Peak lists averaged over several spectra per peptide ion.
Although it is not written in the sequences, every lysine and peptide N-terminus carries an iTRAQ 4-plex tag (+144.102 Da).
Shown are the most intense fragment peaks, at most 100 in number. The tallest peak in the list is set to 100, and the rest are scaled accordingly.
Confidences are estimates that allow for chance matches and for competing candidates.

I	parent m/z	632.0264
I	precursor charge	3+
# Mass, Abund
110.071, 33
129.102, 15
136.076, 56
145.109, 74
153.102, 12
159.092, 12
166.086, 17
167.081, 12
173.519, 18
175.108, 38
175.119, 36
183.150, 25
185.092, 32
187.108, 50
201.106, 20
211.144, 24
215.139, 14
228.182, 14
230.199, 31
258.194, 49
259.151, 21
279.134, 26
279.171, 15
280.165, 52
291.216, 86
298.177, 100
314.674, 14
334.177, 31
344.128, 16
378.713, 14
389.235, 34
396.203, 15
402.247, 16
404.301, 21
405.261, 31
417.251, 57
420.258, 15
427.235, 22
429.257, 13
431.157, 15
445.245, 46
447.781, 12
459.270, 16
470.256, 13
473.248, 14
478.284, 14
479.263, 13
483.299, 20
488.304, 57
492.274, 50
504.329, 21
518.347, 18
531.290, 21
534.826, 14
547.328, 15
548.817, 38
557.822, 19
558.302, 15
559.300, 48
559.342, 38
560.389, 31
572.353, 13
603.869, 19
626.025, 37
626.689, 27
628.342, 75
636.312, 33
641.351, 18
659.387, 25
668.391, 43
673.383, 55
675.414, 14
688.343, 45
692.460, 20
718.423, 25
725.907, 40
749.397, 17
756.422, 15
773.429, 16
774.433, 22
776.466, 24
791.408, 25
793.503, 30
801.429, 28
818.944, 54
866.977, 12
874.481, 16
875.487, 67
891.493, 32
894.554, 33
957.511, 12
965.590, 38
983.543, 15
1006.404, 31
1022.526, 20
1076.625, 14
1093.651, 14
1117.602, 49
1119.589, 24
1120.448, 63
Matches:
  LWDELQATTKEK (99%)
PTMs: only the fixed ones
Calculated mass: 1893.0573 Da
Bonds covered: 11 of 11
Peak identities: 291.216 is y1 | 420.258 is y2 | 692.460 is y3 | 793.503 is y4 | 894.554 is y5 | 447.781 is y5^2 | 965.590 is y6 | 483.299 is y6^2 | 1093.651 is y7 | 547.328 is y7^2 | 603.869 is y8^2 | 668.391 is y9^2 | 725.907 is y10^2 | 818.944 is y11^2 | 258.194 is b1 | 559.300 is b3 | 688.343 is b4 | 801.429 is b5 | 402.247 is y2-H2O | 1076.625 is y7-NH3 | 659.387 is y9-H2O^2 | 230.199 is a1 | 773.429 is a5 | 626.025 is precursor-H2O^3 | 431.157 is int. WDE | 159.092 is immonium W | 145.109 is intact tag

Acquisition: Taxonomy: Plasmodium falciparum. Ion dissociation was performed by HCD.